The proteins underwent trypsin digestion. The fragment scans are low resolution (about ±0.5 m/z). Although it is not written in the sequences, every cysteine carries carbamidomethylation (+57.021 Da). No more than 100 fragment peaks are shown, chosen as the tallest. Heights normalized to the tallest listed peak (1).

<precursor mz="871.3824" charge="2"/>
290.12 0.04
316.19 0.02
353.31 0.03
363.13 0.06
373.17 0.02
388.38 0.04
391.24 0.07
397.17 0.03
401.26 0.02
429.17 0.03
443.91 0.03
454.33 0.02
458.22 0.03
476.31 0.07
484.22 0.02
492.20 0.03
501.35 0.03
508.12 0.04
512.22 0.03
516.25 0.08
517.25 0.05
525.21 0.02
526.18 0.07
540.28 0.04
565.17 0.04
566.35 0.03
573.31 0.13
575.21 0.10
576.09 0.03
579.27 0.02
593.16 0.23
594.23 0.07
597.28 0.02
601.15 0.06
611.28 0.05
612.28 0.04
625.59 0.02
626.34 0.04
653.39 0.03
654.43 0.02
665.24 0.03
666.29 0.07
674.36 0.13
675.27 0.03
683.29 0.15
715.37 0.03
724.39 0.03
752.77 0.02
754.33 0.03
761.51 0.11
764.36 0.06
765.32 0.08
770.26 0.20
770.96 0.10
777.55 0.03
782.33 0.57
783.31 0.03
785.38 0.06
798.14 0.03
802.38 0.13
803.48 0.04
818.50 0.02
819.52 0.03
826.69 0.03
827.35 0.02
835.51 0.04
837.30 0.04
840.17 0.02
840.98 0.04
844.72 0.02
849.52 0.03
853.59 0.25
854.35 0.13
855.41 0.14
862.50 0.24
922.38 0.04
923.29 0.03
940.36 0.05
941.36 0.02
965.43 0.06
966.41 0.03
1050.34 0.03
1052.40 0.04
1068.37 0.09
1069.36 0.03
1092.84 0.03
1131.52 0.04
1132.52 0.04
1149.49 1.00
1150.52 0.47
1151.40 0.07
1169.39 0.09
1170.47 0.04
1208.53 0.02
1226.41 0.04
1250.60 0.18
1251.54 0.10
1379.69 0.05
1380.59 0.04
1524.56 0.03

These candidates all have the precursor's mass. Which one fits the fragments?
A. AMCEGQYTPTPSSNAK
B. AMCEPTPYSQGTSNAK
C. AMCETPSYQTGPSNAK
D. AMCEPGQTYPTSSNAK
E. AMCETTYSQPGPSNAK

Option C, AMCETPSYQTGPSNAK. Matched b and y ions: 12 for A, 10 for B, 23 for C, 8 for D and 17 for E.

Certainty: high, 99%
Interpreted peaks: b3 363.13, y4-H2O 401.26, b4 492.20, y5 516.25, a5 565.17, y6 573.31, b5-H2O 575.21, b5-H2O iso1 576.09, b5 593.16, b5 iso1 594.23, y7 674.36, y7 iso1 675.27, y14-H2O²⁺ 761.51, y14²⁺ 770.26, y8-NH3 785.38, y8 802.38, y8 iso1 803.48, precursor-H2O²⁺ 862.50, b8-H2O 922.38, b8 940.36, b8 iso1 941.36, y9 965.43, y9 iso1 966.41, b9-H2O 1050.34, y10 1052.40, b9 1068.37, b9 iso1 1069.36, y11-H2O 1131.52, y11-NH3 1132.52, y11 1149.49, y11 iso1 1150.52, b10 1169.39, b10 iso1 1170.47, b11-H2O 1208.53, b11 1226.41, y12 1250.60, y12 iso1 1251.54, y13 1379.69, y13 iso1 1380.59, b14 1524.56